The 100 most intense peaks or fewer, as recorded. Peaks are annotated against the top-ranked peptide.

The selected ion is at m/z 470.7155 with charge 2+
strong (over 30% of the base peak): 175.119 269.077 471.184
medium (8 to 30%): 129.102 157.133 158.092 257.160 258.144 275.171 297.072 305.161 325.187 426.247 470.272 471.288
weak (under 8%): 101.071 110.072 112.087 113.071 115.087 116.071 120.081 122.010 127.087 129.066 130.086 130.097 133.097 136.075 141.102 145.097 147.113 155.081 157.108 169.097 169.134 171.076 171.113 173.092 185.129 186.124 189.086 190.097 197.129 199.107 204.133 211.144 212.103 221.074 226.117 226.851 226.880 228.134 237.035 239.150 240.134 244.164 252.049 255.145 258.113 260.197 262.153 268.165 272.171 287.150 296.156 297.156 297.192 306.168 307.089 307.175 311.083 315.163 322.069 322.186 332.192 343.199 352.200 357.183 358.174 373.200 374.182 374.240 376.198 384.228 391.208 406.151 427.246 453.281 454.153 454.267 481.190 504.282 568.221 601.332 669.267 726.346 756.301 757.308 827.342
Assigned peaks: 101.071 -> Q immonium; 129.102 -> y1-H2O; 130.086 -> y1-NH3; 147.113 -> y1; 157.133 -> a2; 185.129 -> b2; 244.164 -> a3; 257.160 -> y2-H2O; 258.144 -> y2-NH3; 275.171 -> y2; 315.163 -> y3-NH3; 332.192 -> y3; 481.190 -> y4; 568.221 -> y5; 669.267 -> y6; 756.301 -> y7; 757.308 -> y7 isotope; 827.342 -> y8
Likeliest peptide: LASTSC[Methylthio]GQK (99%)
Calculated mass: 939.4154 Da | Cleavages seen: 8 of 8 | Protein match: Transforming acidic coiled-coil-containing protein 1 (TACC1, O75410) | Observed mass: 939.416 Da | Order taken from the database: none

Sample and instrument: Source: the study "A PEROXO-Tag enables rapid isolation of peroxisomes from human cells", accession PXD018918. Organism of origin: Homo sapiens. Sample details: strain: HEK293T; material: whole-cell lysate; extract: none (whole-cell digest); pool: Control-PEROXO and HA-PEROXO cells combined, high pH fractionated. Enzymatic digestion was performed using trypsin. MS/MS acquired on Q Exactive HF-X.